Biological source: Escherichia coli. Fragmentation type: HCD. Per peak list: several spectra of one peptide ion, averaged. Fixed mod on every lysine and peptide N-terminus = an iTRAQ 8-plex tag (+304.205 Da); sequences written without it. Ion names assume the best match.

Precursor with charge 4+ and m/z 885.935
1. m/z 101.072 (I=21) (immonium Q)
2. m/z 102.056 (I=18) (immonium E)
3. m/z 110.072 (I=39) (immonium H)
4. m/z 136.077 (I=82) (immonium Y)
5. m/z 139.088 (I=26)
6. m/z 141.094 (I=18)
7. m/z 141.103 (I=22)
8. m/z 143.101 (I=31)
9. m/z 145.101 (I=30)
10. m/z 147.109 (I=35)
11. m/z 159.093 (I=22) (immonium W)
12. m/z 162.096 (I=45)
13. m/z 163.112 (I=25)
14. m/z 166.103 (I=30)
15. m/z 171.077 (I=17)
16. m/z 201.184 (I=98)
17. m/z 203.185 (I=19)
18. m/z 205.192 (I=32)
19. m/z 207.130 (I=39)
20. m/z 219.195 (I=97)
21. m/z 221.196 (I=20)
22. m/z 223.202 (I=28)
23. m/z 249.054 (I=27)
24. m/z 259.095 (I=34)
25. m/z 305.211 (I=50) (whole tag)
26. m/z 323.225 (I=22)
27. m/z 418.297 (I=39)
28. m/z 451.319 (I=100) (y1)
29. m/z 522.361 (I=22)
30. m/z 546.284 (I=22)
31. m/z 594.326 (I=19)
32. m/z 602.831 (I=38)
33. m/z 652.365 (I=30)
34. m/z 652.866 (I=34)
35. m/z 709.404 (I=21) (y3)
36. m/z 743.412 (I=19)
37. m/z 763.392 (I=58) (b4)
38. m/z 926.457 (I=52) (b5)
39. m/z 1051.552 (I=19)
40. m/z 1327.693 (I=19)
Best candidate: TNQDYPTFNFLQWYVSEQHEEEK
Assignment confidence: low, 60%
Other possibilities: nothing close